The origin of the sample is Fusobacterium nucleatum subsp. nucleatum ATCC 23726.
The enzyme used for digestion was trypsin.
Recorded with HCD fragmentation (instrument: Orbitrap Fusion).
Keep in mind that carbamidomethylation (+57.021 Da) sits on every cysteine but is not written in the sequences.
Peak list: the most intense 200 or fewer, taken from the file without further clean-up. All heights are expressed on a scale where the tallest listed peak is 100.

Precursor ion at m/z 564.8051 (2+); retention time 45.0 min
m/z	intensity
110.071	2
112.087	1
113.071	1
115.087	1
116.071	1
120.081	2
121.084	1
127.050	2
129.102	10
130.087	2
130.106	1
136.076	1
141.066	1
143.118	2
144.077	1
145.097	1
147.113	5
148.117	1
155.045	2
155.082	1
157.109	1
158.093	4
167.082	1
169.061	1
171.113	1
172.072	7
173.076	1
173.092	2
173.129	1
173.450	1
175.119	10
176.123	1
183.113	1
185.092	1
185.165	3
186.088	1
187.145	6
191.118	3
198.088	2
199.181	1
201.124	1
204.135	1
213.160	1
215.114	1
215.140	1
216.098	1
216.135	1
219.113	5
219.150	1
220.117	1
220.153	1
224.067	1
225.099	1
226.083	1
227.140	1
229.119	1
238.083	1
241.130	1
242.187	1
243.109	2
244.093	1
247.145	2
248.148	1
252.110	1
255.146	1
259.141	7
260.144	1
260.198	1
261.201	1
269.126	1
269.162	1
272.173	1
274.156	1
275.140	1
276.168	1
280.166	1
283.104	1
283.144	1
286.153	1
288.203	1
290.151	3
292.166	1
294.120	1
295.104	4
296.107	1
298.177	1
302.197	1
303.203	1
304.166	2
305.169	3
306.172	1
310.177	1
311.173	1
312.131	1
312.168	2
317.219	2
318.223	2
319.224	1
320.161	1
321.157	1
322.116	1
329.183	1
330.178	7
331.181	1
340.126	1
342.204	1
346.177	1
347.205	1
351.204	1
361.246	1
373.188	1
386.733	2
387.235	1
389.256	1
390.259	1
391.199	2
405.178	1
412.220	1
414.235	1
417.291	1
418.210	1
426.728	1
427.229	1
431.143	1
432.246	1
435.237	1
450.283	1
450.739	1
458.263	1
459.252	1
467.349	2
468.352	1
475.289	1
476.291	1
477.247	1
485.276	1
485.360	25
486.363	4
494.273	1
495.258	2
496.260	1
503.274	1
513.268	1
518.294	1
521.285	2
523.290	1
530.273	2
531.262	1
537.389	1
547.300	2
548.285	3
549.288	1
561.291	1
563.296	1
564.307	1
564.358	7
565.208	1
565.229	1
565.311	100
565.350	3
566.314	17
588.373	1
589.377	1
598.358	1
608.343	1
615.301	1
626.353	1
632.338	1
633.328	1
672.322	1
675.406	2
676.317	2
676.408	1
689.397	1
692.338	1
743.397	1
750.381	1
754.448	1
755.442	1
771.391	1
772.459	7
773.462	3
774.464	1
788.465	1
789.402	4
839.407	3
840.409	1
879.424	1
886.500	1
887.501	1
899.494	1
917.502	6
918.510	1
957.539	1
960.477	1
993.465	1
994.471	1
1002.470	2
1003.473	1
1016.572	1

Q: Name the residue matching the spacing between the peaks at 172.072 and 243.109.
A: A difference of 71.037 is observed; it matches alanine (A), residue mass 71.037.

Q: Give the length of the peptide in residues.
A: It contains 11 residues.

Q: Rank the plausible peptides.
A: GNANPSLNTIK (0.99)

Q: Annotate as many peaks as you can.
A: y1 = 147.113, y2 = 260.198, y3 = 361.246, y4 = 475.289, y5 = 588.373, y6 = 675.406, y7 = 772.459, y7++ = 386.733, y8 = 886.500, y9 = 957.539, b2 = 172.072, b3 = 243.109, y1-H2O = 129.102, y1-NH3 = 130.087, y2-H2O = 242.187, y4-NH3 = 458.263, y7-H2O = 754.448, y8-NH3++ = 435.237, b2-NH3 = 155.045, b3-H2O = 225.099, b3-NH3 = 226.083, b4-NH3 = 340.126, a2 = 144.077, a3 = 215.114, y1-H2O isotope = 130.106, y1 isotope = 148.117, b2 isotope = 173.076, y2 isotope = 261.201, y7++ isotope = 387.235, y4 isotope = 476.291, y5 isotope = 589.377, y6 isotope = 676.408, y7 isotope = 773.462, y7 2nd isotope = 774.464, y8 isotope = 887.501
Probable co-eluting peptide: LVEVIRDTGK [z=2] - y2 = 204.135, b2 = 213.160, b3 = 342.204, y6 = 689.397, y7 = 788.465, y8 = 917.502, y9 = 1016.572